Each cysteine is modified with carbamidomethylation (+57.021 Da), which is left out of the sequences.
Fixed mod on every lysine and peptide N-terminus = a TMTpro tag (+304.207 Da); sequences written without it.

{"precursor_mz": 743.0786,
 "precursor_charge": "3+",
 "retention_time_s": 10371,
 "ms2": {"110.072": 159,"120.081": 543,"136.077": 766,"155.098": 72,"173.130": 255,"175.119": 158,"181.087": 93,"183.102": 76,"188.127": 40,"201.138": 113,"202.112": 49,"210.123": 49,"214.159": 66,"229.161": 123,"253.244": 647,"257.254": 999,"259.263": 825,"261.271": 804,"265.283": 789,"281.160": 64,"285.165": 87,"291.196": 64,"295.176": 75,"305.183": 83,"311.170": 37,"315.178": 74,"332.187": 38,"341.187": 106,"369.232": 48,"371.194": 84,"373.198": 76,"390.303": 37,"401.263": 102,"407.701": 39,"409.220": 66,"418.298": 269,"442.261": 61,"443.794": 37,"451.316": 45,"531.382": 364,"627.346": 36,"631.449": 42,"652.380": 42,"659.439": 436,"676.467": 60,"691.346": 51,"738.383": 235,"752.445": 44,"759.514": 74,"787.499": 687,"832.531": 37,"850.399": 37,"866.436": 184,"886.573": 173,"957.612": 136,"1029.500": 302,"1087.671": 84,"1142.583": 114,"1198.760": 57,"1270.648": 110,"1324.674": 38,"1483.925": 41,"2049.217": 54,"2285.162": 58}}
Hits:
- LLQQVAQIYQSIEFSR 0.90
PTMs: only the fixed ones
Chemical formula: C95[13C]7H164N24[15N]2O29
Mass error: -8.7 ppm
Matched intensity: 40%
Bonds covered: 12 of 15
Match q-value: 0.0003
Taxon: Cricetulus griseus
Measured neutral mass: 2226.214 Da
Stretches of unproven order: S11-E13, F14-S15
Peak assignments:
175.12 y1+
409.22 y3+
738.38 y6+
866.44 y7+
1029.50 y8+
1142.58 y9+
1270.65 y10+
418.30 b1+
531.38 b2+
659.44 b3+
787.50 b4+
886.57 b5+
957.61 b6+
390.30 a1+
631.45 a3+
120.08 imm F
136.08 imm Y

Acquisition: Biological source: Cricetulus griseus. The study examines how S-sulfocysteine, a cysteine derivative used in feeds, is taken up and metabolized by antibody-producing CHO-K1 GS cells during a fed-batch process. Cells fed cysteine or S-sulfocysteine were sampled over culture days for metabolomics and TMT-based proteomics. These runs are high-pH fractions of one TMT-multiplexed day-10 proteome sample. Recorded for this sample: run type: fraction series; strain: CHO-K1 GS; material: cells; extract: tryptic peptides, high pH reversed-phase fraction; fraction: fraction 1. The sample was digested using trypsin. Data acquired on timsTOF Pro.